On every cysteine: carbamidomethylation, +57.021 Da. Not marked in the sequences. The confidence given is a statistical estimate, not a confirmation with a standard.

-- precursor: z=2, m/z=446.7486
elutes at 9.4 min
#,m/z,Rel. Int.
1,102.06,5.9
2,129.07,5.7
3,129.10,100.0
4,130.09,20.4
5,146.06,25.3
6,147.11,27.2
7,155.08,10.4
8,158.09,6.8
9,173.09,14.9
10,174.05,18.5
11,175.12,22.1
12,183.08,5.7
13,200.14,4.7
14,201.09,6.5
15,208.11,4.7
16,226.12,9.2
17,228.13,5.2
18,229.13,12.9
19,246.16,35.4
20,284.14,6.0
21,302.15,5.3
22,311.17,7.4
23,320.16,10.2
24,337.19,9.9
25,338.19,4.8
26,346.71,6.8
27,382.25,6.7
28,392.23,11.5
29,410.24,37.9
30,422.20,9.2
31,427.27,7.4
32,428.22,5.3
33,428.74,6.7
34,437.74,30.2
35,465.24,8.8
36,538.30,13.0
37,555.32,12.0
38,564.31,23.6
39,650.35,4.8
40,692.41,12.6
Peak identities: y1 +K = 147.11; y2 +W(kyn) = 337.19; y3 +Q = 465.24; y4 +V = 564.31; y5 +K = 692.41; y5++ = 346.71; b2 +EA = 201.09; y1-H2O = 129.10; y1-NH3 = 130.09; y2-NH3 = 320.16; y5-NH3++ = 338.19; b2-H2O = 183.08; b3-H2O = 311.17; b4-H2O = 410.24; b5-H2O = 538.30; a1 = 102.06; a2 = 173.09; parent-H2O++ = 437.74; internal AK = 200.14; internal VQ = 228.13; internal AKVQ = 427.27
Peptide: EAKVQW(kyn)K
Confidence in the match: 0.90
Other contenders: none close
Chemical formula: C40H65N11O12
Precursor mass error: +1.4 ppm
Share of listed intensity explained: 62%
Backbone bonds with an ion: 5 of 6
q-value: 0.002

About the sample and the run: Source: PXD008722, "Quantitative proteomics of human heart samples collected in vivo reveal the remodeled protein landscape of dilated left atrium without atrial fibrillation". Sample species: Homo sapiens. Deep label-free proteomics of cardiac biopsies taken during mitral valve surgery from patients with mitral valve regurgitation and dilated left atrium but no atrial fibrillation, comparing right atrium, left atrium and left ventricle. These runs cover only right atrial biopsies from three individuals, each pre-fractionated into 12 high-pH fractions. Conditions of this sample: material: right atrium biopsy; clinical group: mitral valve regurgitation; fraction: 11. The sample was digested using trypsin. Note that the data were acquired on Q Exactive with HCD fragmentation.